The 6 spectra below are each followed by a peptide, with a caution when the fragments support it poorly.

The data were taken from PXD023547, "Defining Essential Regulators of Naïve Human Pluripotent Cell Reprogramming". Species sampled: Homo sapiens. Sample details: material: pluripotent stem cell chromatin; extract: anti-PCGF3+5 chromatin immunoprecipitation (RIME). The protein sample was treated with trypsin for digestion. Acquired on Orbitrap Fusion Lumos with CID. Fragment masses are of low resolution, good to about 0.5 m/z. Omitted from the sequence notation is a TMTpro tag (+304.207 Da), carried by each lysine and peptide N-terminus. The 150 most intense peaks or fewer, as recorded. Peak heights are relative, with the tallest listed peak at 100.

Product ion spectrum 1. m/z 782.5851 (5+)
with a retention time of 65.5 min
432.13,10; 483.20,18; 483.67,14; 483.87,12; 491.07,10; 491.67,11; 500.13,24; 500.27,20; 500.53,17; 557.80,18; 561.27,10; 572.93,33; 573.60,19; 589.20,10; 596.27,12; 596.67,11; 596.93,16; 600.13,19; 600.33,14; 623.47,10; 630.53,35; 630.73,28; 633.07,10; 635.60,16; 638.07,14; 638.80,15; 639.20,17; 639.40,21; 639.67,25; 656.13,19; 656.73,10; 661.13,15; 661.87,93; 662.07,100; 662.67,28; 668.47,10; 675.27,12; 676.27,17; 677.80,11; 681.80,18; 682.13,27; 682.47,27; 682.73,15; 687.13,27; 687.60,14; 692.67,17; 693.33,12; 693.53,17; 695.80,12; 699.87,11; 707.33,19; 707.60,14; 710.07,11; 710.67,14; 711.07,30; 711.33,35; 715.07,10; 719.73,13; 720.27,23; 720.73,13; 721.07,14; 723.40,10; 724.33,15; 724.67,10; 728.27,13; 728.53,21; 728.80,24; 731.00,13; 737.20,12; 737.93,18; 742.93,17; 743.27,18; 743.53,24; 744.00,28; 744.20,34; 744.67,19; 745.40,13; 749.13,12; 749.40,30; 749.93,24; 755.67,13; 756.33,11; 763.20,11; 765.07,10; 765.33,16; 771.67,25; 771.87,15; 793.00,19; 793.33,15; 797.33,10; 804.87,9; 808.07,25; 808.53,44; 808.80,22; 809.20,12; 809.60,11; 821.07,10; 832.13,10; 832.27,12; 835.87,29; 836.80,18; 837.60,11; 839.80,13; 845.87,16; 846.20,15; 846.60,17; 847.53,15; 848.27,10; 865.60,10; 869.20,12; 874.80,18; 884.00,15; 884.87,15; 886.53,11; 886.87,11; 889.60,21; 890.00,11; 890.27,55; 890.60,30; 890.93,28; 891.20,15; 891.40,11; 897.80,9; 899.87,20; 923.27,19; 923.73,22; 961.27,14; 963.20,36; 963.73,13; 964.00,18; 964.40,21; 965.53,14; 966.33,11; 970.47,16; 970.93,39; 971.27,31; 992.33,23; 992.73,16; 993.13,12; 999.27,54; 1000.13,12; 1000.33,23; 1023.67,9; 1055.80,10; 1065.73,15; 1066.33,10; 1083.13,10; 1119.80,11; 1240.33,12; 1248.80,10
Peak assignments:
y14++ 890.27
y16++ or y8 999.27
y13++ 808.53
y12++ 744.20
b4 720.27
y5 675.27
y20++ 1248.80
y3 432.13
y4 561.27
Leading candidate: ADNN(deam)FNKEQQNAFYEILNM(ox)PNLNEEQR - 0.40; ADN(deam)NFNKEQQNAFYEILNM(ox)PNLNEEQR - 0.40; ADNNFN(deam)KEQQNAFYEILNM(ox)PNLNEEQR - 0.15
The peaks do not settle the modification site.
Precursor neutral mass: 3907.889 Da

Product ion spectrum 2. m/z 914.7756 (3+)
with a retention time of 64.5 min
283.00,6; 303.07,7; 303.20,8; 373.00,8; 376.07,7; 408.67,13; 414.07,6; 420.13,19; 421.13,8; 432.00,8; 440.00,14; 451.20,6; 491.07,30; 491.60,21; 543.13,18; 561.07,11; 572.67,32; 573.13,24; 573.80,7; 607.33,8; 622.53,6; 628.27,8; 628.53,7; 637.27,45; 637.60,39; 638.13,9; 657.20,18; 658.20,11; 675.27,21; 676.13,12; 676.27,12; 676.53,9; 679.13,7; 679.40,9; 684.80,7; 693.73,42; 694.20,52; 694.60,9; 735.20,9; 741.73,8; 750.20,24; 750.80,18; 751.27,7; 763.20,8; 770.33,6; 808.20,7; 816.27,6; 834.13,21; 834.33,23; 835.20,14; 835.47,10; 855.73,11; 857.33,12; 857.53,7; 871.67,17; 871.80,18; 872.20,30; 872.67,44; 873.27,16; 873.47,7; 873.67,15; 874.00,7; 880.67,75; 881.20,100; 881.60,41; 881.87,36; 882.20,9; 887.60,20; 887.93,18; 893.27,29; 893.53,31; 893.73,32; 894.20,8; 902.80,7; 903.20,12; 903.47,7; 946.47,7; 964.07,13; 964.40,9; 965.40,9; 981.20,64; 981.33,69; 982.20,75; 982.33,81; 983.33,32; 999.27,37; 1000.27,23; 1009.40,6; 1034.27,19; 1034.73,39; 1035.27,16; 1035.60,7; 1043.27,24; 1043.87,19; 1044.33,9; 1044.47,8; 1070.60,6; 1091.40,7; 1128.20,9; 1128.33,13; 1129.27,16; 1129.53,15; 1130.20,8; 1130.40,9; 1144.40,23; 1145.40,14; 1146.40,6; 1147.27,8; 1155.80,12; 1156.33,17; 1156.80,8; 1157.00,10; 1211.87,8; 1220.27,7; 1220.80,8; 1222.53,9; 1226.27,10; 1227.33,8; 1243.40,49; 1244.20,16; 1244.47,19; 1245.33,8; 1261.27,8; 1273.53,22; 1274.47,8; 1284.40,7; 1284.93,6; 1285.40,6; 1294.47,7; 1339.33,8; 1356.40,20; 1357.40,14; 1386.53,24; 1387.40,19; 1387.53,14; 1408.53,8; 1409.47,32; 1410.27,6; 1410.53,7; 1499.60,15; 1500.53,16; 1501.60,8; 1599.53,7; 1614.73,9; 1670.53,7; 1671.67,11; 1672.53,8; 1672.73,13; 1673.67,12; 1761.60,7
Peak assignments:
y8 982.33
b12++ 880.67
b6 981.33
y10 1243.40
b8++ 637.27
b9++ 693.73
b15++ 1034.73
b7++ 572.67
y8 iso1 983.33
b9 1386.53
b10++ 750.20
b5 834.33
b7 1144.40
b8 1273.53
y5 675.27
y11 1356.40
b1 420.13
b9 iso1 1387.40
b12-H2O++ 871.80
y5-H2O 657.20
y4-H2O 543.13
y9 1129.27
y10 iso1 1244.20
b10 iso1 1500.53
b10 1499.60
b5 iso1 835.20
b7 iso1 1145.40
y11 iso1 1357.40
y4 561.07
b6-NH3 or y8-H2O 964.40
y12++ 735.20
b4 763.20
b8 iso1 1274.47
y3 432.00
b16++ 1091.40
y14 1761.60
y2 303.07
b19++ 1284.40
y3-H2O 414.07
y6-H2O 770.33
b5-H2O 816.27
Leading candidate: DQQSAFYEILNM(ox)PN(-nh3)LNEEQR - 0.65; DQQSAFYEILNM(ox)PNLN(-nh3)EEQR - 0.05
The peaks do not settle the modification site.
Precursor neutral mass: 2741.305 Da

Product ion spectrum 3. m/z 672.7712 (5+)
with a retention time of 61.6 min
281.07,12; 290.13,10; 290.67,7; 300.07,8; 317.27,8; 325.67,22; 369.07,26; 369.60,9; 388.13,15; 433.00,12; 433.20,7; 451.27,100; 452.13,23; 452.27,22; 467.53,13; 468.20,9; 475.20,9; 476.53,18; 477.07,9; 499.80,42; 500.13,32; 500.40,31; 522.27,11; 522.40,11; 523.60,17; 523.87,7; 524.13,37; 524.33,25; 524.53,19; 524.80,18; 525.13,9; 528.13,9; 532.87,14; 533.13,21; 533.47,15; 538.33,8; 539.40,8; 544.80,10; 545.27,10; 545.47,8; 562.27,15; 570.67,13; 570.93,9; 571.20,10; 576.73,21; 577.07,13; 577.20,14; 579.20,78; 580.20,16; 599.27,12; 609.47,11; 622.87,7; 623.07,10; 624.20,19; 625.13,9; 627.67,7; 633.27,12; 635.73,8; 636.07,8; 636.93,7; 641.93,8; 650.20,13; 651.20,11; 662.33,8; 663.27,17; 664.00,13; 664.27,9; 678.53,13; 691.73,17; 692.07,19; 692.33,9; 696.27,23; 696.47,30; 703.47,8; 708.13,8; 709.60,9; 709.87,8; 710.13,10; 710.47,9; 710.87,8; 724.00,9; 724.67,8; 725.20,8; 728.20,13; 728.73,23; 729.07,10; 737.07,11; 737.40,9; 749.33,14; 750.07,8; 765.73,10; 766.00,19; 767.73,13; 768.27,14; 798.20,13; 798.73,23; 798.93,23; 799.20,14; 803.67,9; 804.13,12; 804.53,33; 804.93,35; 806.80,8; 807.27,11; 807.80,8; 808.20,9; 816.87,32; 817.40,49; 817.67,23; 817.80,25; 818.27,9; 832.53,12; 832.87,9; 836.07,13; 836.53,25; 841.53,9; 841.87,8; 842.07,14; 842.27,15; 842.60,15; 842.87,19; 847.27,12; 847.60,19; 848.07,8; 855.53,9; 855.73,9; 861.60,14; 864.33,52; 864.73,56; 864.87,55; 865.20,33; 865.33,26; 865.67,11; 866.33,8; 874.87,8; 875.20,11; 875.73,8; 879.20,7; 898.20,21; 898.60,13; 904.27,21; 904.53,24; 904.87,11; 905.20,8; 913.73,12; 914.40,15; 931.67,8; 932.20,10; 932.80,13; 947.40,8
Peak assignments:
y1 451.27
y2 579.20
b10++ 864.73
y13++ 817.40
y1 iso1 452.13
b3 624.20
y2 iso1 580.20
y3 650.20
b2 477.07
b3 iso1 625.13
b12-H2O++ 947.40
b9++ 806.80
Leading candidate: N(deam)GFIQSLKDDPSQSANVLGEAQK - 0.90
Modified residues: deamidation on N1
Share of listed intensity explained: 16%
Precursor neutral mass: 3358.820 Da

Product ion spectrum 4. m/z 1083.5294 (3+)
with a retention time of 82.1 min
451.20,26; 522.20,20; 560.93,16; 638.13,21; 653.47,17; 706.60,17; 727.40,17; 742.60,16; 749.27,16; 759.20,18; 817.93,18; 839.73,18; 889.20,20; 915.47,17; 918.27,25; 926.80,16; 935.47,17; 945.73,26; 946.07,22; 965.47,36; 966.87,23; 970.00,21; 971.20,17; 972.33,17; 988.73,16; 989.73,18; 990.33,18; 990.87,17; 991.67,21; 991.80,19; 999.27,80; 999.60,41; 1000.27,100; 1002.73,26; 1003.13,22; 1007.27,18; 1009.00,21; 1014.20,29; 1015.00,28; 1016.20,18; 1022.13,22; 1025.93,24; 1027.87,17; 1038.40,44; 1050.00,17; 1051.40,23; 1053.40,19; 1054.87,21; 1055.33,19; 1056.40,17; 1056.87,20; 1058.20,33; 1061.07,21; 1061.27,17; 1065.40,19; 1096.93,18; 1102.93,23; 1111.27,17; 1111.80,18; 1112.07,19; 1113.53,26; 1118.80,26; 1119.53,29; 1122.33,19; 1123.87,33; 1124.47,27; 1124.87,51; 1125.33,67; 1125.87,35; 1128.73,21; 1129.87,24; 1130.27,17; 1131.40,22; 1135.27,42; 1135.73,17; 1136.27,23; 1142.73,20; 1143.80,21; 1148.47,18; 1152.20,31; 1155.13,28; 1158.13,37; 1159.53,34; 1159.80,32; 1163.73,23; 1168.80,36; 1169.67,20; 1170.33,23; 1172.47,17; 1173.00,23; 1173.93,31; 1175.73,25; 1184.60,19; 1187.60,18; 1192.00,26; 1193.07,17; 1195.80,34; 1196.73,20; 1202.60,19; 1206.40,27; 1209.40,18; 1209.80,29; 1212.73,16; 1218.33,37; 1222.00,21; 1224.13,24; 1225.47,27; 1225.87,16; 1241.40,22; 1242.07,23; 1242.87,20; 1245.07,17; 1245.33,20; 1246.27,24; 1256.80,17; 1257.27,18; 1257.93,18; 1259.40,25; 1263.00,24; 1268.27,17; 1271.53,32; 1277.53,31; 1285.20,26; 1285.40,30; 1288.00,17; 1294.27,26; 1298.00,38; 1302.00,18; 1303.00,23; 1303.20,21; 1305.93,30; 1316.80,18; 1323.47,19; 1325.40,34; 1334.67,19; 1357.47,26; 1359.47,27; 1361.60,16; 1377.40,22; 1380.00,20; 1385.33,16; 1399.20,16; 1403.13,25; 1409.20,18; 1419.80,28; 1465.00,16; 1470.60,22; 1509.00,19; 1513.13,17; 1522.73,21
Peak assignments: none made
Leading candidate: unknown
Precursor neutral mass: 3247.566 Da

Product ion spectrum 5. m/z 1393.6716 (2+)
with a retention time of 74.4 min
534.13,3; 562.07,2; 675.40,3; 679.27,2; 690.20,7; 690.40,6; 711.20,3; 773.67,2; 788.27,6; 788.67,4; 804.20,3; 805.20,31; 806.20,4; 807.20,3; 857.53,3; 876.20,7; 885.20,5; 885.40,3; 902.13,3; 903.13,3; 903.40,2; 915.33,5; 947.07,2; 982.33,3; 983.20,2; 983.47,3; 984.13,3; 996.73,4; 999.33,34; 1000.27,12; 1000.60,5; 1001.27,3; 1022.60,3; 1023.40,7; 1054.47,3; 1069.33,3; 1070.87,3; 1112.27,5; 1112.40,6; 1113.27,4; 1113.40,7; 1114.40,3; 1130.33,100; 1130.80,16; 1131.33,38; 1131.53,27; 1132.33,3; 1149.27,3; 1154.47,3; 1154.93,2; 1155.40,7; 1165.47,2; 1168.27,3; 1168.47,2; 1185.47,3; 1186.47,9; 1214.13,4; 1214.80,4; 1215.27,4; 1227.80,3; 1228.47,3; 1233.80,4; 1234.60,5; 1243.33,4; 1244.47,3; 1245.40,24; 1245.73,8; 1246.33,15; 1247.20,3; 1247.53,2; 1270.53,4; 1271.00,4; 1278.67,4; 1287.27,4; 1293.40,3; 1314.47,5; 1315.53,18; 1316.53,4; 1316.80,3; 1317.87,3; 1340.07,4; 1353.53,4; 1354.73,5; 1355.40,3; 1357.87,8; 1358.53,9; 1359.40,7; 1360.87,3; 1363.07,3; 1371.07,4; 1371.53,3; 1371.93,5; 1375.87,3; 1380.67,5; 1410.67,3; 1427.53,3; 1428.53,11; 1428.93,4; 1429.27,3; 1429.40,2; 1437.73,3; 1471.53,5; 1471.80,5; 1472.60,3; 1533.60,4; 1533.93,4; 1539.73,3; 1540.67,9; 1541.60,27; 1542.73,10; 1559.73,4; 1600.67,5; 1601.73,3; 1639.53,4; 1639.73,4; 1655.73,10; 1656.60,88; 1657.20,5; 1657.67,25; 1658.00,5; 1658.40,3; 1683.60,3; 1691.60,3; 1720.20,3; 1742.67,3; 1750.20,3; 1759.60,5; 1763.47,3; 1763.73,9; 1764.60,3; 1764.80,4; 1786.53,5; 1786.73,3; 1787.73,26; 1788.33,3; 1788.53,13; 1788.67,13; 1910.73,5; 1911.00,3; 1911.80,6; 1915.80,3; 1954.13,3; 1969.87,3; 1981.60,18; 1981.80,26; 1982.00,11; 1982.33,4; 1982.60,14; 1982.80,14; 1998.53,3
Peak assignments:
y9 1130.33
b11 1656.60
y8 999.33
b4 805.20
b10 1541.60
b12 1787.73
y16 1981.80
y10 1245.40
b8 1315.53
y8 iso1 1000.27
b9 1428.53
b10 iso1 1542.73
b7 1186.47
y14 1763.73
y11 1358.53
b3 690.20
y11 iso1 1359.40
b6 1023.40
b5 876.20
y9-H2O 1112.40
y13 1600.67
y12 1471.53
y15 1910.73
b8 iso1 1316.53
b11-NH3 1639.73
b4 iso1 806.20
y14 iso1 1764.60
a2 534.13
y13 iso1 1601.73
b7-H2O 1168.47
Leading candidate: EQQN(deam)AFYEILN(deam)MPNLNEEQR - 0.85; EQQN(deam)AFYEILNMPN(deam)LNEEQR - 0.05
The peaks do not settle the modification site.
Modified residues: deamidation on N4 and deamidation on N11
Share of listed intensity explained: 45%
Precursor neutral mass: 2785.329 Da

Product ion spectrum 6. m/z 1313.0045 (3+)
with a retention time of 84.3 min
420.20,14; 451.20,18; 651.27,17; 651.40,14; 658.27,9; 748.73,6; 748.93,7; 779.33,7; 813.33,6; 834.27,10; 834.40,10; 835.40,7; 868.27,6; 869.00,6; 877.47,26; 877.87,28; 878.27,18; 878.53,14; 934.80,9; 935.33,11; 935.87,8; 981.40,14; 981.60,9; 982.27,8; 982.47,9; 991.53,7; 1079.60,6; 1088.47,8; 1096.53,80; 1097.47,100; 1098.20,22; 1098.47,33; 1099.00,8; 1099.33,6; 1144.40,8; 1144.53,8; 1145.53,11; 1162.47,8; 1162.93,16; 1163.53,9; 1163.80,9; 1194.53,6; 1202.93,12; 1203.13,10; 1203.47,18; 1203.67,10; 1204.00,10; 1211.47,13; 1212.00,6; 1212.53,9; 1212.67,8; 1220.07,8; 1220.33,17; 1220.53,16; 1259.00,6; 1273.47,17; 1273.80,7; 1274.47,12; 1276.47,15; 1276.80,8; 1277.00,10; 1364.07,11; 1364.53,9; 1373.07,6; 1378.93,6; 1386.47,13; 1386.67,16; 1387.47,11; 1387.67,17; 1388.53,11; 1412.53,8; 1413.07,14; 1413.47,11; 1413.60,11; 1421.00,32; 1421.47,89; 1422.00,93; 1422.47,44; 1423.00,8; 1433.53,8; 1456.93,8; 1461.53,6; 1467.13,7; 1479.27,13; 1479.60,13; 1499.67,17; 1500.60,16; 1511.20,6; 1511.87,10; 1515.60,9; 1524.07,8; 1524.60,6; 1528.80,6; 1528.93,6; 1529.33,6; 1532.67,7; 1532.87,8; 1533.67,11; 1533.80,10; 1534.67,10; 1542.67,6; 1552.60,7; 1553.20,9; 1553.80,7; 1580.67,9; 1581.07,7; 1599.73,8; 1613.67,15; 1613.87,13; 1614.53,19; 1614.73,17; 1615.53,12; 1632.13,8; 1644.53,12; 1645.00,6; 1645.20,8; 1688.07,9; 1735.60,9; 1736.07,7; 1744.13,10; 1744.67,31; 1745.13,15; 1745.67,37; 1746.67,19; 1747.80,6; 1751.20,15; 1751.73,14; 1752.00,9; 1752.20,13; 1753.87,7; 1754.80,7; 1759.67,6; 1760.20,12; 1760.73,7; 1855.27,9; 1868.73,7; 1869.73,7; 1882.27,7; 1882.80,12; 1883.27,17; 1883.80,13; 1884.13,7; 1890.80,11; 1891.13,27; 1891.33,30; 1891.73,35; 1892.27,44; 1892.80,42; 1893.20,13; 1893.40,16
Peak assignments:
y16++ 1097.47
b21++ 1421.47
y7 1096.53
b12 1744.67
y12++ 877.47
y1 451.20
b8 1273.47
y3 651.27
b10 1499.67
b9 1386.67
b10 iso1 1500.60
b11 1613.67
b19-H2O++ or y19++ 1276.47
b1 420.20
b6 981.40
b20++ 1364.07
b5 834.40
b3-H2O 658.27
b7 1144.40
y17++ 1162.47
y12 iso1 1754.80
y12 1753.87
y13 iso1 1869.73
y4 779.33
y14++ 991.53
y13 1868.73
y8-NH3 1194.53
y7-NH3 1079.60
Leading candidate: DQQSAFYEILNMPNLN(deam)EEQRN(deam)GFIQSLK - 0.60; DQQSAFYEILNMPNLNEEQ(deam)RN(deam)GFIQSLK - 0.15; DQQSAFYEILNMPN(deam)LNEEQRN(deam)GFIQSLK - 0.15
The peaks do not settle the modification site.
Precursor neutral mass: 3935.992 Da